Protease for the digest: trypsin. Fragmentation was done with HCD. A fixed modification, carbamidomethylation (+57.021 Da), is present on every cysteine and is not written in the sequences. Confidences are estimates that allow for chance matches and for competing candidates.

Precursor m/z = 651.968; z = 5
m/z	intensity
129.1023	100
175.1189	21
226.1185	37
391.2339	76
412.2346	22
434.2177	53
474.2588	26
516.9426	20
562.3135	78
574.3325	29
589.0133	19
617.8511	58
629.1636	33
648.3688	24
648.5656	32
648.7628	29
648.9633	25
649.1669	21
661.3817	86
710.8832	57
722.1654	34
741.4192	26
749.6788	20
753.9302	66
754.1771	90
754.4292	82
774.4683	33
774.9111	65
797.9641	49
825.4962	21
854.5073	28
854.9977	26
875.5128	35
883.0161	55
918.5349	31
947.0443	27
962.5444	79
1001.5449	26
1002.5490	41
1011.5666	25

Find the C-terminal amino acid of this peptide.
Arginine, R.

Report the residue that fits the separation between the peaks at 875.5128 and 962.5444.
Gap 87.0316: serine (S), residue mass 87.0320.

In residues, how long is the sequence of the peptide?
Residues: 29.

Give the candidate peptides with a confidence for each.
{"DKQVYRATHRLLLLGAGESGKSTIVKQMR": "98%"}

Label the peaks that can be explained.
175.1189 is y(1), 226.1185 is b(2)-H2O, 412.2346 is y(11)^3, 434.2177 is y(3), 474.2588 is y(13)^3, 516.9426 is y(15)^3, 562.3135 is y(4), 574.3325 is y(10)^2, 589.0133 is b(15)^3, 617.8511 is y(11)^2, 648.3688 is parent-H2O^5, 648.5656 is parent-NH3^5, 648.7628 is parent-NH3^5 13C, 648.9633 is parent-NH3^5 13C2, 649.1669 is parent-NH3^5 13C3, 661.3817 is y(5), 710.8832 is y(13)^2, 741.4192 is b(12)^2, 774.4683 is y(6), 774.9111 is y(15)^2, 797.9641 is b(13)^2, 854.5073 is b(14)^2, 875.5128 is y(7), 883.0161 is b(15)^2, 918.5349 is b(16)^2, 947.0443 is b(17)^2, 962.5444 is y(8), 1011.5666 is b(18)^2

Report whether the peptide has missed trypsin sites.
Yes; the enzyme missed 5, after K2, R6, R10, K21 and K26.

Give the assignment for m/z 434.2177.
m/z 434.2177: y(3), the last 3 residues (QMR), charge 1+.

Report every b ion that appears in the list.
b12, b13, b14, b15, b16, b17 and b18.